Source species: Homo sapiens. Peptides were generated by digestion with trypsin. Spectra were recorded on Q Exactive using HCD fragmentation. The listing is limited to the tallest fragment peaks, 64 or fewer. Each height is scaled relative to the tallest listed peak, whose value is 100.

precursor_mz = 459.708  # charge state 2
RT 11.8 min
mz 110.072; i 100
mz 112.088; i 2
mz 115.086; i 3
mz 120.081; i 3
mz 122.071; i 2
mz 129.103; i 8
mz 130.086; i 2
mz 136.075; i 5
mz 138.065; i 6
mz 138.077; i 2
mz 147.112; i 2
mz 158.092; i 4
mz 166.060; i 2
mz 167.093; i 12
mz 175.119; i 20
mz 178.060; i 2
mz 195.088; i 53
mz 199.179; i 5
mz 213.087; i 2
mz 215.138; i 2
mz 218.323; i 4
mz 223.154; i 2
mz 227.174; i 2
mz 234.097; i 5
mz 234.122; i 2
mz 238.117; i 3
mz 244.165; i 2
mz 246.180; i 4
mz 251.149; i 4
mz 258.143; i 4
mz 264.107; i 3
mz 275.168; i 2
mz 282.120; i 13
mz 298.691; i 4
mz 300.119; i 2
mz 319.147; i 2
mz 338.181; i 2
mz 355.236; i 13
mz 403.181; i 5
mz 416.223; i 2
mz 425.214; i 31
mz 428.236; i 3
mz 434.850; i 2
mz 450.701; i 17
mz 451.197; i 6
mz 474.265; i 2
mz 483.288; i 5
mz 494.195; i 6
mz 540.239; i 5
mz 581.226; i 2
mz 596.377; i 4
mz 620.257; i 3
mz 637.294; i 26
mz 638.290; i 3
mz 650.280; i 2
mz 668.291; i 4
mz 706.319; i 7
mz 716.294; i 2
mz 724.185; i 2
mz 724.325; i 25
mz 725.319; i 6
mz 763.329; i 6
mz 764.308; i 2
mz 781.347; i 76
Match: HGSPDSYR
Chance of being right: 99%
Alternatives: none found
Formula: C38H55N13O14; Theoretical neutral mass: 917.3991 Da; Bond coverage: 7 of 7; Protein match: Adenylosuccinate lyase (ADSL, P30566); Position in protein: 7-14; Organism: Homo sapiens; Precursor neutral mass: 917.401 Da; Cleavage: one end was not made by the enzyme; Stretches of unproven order: none
Annotated peaks: 110.072 imm H | 112.088 imm R-NH3 | 136.075 imm Y | 158.092 y1-NH3 | 167.093 a2 | 175.119 y1 | 195.088 b2 | 213.087 int. PD | 264.107 b3-H2O | 282.120 b3 | 300.119 int. SPD | 319.147 y5++ | 338.181 y2 | 425.214 y3 | 450.701 parent-H2O++ | 451.197 parent-NH3++ | 494.195 b5 | 540.239 y4 | 581.226 b6 | 637.294 y5 | 706.319 y6-H2O | 724.325 y6 | 763.329 y7-H2O | 781.347 y7